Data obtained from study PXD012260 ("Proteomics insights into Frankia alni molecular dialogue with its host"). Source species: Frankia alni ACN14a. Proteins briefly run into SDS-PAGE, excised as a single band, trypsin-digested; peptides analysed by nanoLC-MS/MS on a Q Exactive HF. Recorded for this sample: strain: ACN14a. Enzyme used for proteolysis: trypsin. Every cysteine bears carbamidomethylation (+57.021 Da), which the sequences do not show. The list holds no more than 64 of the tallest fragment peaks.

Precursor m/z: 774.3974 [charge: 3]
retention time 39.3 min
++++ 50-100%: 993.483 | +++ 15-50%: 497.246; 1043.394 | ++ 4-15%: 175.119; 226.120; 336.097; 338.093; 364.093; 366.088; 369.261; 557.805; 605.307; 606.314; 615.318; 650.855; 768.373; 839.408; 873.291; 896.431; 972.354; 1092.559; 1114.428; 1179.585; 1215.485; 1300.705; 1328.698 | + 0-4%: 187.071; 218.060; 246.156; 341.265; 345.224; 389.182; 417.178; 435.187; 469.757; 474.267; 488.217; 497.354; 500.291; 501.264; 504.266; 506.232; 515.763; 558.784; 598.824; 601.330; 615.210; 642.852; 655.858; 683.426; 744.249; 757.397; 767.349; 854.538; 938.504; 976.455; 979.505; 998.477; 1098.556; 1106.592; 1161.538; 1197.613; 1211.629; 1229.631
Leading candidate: RLVKGEEGCLSVPGAYMEVAR
Confidence in the match: 0.99
Competing matches: nothing close
PTMs: only the fixed ones
Elemental formula: C99H165N29O31S2
Calculated mass: 2320.1668 Da
Precursor error: +1.5 ppm
Matched intensity: 65%
Bond coverage: 14 of 20
Species: Frankia alni
Order taken from the database: R1-V3, G5-E6, E7-L10
Identified fragments: 175.119 y1, 246.156 y2, 345.224 y3, 474.267 y4, 605.307 y5, 768.373 y6, 839.408 y7, 896.431 y8, 993.483 y9, 497.246 y9²⁺, 1092.559 y10, 1179.585 y11, 369.261 b3, 497.354 b4, 683.426 b6, 1229.631 b11, 615.318 b11²⁺, 1328.698 b12, 976.455 y9-NH3, 1211.629 b11-H2O, 606.314 b11-H2O²⁺, 341.265 a3, 1300.705 a12, 187.071 GE internal, 218.060 GC internal, 226.120 PGA internal, 389.182 PGAY internal